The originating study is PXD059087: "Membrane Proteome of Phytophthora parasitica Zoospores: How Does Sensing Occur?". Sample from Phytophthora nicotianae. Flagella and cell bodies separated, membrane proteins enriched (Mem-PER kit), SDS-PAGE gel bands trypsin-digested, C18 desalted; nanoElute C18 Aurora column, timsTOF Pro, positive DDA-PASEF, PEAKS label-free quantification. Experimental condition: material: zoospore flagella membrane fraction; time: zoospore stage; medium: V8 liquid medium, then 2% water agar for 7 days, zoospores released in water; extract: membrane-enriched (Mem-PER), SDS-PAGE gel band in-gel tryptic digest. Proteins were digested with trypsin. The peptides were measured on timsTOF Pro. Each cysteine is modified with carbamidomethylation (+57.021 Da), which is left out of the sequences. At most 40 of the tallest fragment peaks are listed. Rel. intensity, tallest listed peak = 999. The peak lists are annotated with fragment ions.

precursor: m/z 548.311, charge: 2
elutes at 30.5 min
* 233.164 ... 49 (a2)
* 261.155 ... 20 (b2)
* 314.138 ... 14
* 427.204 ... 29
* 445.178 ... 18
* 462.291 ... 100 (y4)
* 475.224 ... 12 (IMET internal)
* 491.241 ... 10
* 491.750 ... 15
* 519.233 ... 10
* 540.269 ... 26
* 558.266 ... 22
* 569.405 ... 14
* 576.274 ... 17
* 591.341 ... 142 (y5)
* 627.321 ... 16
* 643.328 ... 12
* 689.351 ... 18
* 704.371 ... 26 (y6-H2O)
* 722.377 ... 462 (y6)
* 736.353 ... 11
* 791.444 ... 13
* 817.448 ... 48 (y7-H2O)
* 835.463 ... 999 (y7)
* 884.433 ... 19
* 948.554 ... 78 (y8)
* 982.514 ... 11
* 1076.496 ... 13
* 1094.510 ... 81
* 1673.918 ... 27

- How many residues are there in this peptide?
  Its length is 9 residues.

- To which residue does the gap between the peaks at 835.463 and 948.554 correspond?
  The residue mass of leucine or isoleucine (L/I) is 113.084, which matches the gap of 113.091.

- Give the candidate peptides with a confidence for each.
  FIIMETTLK
Conf.: 0.99
Not ruled out: none in contention

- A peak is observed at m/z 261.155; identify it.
  m/z 261.155: b2, the first 2 residues (FI), charge 1+.

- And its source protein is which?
  cAMP-dependent protein kinase regulatory subunit (AM587_10007020, W2MD97), residues 246 to 254 (other genes whose proteins hold it: 1).

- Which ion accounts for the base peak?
  Assignment for m/z 835.463: y7, i.e. the last 7 residues (IMETTLK), charge 1+.

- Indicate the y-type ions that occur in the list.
  y4, y5, y6, y7 and y8.